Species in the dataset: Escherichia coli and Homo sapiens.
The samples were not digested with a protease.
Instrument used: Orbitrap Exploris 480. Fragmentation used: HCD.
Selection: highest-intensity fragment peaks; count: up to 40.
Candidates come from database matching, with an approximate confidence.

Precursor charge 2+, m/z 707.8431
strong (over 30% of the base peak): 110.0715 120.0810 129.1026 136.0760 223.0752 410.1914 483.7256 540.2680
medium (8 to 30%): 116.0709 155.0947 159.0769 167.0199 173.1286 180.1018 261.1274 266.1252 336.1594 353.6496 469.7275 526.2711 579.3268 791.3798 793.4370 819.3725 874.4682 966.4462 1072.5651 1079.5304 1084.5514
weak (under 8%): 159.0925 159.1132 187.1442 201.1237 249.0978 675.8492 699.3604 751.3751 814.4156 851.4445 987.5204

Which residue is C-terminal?
It is glycine (G).

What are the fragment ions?
110.0715 (imm H) | 120.0810 (imm F) | 159.0769 (y2-64) | 223.0752 (y2) | 249.0978 (b2-17) | 261.1274 (int. IM(ox)) | 266.1252 (b2) | 336.1594 (y3) | 353.6496 (b6^2) | 410.1914 (b7^2) | 483.7256 (b8^2) | 540.2680 (b9^2) | 675.8492 (parent-64^2) | 791.3798 (a7) | 819.3725 (b7) | 966.4462 (b8) | 1079.5304 (b9)

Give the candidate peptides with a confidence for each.
HQSDTHIFIIM(ox)G [99%]